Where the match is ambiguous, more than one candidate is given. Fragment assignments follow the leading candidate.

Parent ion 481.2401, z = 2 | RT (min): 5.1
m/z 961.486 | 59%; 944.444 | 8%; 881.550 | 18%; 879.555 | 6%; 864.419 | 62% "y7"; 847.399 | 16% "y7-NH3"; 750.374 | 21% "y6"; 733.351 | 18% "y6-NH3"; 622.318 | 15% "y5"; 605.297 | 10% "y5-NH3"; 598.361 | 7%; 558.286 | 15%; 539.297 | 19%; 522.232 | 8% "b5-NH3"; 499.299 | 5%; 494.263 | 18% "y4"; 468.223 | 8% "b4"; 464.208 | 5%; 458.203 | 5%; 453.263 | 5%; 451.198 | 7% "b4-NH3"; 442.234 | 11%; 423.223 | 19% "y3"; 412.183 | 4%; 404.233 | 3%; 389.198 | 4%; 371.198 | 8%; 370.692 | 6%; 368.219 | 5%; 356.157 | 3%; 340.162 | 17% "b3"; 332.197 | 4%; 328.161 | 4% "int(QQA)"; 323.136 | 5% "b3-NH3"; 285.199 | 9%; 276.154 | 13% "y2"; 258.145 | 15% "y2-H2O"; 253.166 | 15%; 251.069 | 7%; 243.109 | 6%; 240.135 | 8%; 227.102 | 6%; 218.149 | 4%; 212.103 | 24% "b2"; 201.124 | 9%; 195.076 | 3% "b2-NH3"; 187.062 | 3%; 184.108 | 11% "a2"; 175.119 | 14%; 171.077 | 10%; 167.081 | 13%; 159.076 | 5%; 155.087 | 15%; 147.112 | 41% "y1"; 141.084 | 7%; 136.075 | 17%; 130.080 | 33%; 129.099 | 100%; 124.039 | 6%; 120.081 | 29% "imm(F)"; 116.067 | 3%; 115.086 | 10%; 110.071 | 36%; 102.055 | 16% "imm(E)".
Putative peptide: PNQQAFEK [confident]
Molecular formula: C42H64N12O14
Calculated mass: 960.4665 Da
Cleavages seen: 7 of 7
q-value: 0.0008
Precursor neutral mass: 960.466 Da

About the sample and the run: Protease used: trypsin.